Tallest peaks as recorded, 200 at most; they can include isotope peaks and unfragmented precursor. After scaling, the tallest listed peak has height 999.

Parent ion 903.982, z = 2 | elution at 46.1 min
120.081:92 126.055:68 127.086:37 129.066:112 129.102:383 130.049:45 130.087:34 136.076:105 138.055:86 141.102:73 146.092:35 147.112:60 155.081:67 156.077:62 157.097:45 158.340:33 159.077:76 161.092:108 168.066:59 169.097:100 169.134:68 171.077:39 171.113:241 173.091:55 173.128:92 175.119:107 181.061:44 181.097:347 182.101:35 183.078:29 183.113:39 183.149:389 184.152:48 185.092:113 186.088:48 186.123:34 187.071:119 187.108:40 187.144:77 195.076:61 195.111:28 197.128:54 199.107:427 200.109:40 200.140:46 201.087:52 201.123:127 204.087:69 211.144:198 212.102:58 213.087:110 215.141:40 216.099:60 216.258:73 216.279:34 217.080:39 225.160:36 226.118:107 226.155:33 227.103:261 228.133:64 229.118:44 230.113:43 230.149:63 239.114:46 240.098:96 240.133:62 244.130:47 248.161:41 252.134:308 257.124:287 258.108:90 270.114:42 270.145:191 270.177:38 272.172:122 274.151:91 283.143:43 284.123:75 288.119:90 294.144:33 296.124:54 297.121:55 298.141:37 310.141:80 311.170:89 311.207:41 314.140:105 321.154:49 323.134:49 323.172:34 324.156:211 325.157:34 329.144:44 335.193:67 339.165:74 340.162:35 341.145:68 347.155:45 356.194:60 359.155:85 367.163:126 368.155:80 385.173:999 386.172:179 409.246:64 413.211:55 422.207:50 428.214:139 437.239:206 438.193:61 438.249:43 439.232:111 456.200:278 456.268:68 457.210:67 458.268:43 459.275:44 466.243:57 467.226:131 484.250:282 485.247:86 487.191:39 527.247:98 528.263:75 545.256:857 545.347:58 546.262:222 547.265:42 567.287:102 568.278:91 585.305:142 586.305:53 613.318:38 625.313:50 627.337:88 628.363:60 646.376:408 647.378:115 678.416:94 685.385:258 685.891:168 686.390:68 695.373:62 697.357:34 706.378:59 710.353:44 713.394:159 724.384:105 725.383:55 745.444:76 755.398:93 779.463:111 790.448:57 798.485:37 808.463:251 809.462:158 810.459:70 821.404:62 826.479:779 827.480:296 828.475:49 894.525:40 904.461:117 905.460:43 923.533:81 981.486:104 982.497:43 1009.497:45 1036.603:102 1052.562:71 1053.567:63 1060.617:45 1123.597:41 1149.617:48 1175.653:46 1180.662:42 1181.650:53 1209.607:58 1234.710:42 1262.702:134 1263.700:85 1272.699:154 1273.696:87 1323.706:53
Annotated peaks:
161.092,y2
347.155,y4
545.256,y6
755.398,y8
981.486,y10
1323.706,y13
129.066,b2
257.124,b3
484.250,b5
585.305,b6
713.394,b7
826.479,b8
923.533,b9
1052.562,b10
1149.617,b11
1262.702,b12
258.108,y3-H2O
329.144,y4-H2O
527.247,y6-H2O
239.114,b3-H2O
240.098,b3-NH3
368.155,b4-NH3
466.243,b5-H2O
467.226,b5-NH3
567.287,b6-H2O
568.278,b6-NH3
695.373,b7-H2O
808.463,b8-H2O
798.485,a8
1234.710,a12
252.134,PTA-H2O internal
270.145,PTA internal
288.119,TAD internal
324.156,PEP internal
356.194,QQV internal
359.155,TADA internal
385.173,PTAD internal
409.246,PIPT internal
413.211,GQQV internal
437.239,IPEP internal
325.157,PEP internal+i
546.262,y6+i
547.265,y6+2i
586.305,b6+i
809.462,b8-H2O+i
810.459,b8-H2O+2i
827.480,b8+i
982.497,y10+i
1053.567,b10+i
1263.700,b12+i
Likeliest peptide: AGQQVTKIPEPIPTADAA (99%)
Monoisotopic mass: 1805.9523 Da; Intensity explained: 41%; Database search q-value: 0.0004; Precursor neutral mass: 1805.949 Da; Order not fixed by the main ion series: A1-G2, Q4-V5, P13-T14, A15-D16

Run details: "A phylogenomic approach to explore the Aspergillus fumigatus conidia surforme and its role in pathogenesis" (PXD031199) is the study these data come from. Recorded for this sample: material: conidial surface peptides (trypsin shaving); medium: potato dextrose agar. enzyme=trypsin. Instrument of acquisition: Q Exactive HF.